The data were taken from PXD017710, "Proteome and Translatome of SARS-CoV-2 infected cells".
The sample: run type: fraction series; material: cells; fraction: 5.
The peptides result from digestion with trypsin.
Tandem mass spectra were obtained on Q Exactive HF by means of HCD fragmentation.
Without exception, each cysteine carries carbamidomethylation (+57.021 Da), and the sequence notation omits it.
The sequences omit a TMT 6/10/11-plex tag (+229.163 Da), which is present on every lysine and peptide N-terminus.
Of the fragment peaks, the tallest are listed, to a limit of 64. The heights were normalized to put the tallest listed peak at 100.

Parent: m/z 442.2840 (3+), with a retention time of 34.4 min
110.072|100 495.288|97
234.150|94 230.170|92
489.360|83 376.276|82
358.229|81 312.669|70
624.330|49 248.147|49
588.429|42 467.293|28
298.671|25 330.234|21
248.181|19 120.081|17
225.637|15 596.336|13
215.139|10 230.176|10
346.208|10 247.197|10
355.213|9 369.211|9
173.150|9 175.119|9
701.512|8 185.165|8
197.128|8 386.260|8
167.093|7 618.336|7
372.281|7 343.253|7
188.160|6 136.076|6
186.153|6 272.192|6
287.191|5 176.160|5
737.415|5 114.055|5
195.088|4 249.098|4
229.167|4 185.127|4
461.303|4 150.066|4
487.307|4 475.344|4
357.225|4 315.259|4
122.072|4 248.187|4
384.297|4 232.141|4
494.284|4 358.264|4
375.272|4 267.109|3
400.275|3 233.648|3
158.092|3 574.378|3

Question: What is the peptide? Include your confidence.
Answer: QHEIVLK
Estimated confidence: high

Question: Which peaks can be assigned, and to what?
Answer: immonium H (110.07); intact tag (230.17); b2 2+ (248.15); int(HE-H2O) (249.10); int(HE) (267.11); b3 2+ (312.67); a1 (330.23); b1 (358.23); y1-H2O (358.26); b4 2+ (369.21); y1 (376.28); a2 (467.29); y2 (489.36); b2 (495.29); y3 (588.43); a3 (596.34); b3 (624.33); y4 (701.51); b4 (737.42)

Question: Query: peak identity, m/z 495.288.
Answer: m/z 495.288 is b2: the first 2 residues (QH), charge 1+.

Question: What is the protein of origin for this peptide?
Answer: Nuclear pore complex protein Nup133 (NUP133, Q8WUM0), residues 781 to 787.

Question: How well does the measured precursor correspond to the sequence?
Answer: Calculated m/z 442.2833 implies an error of +1.6 ppm.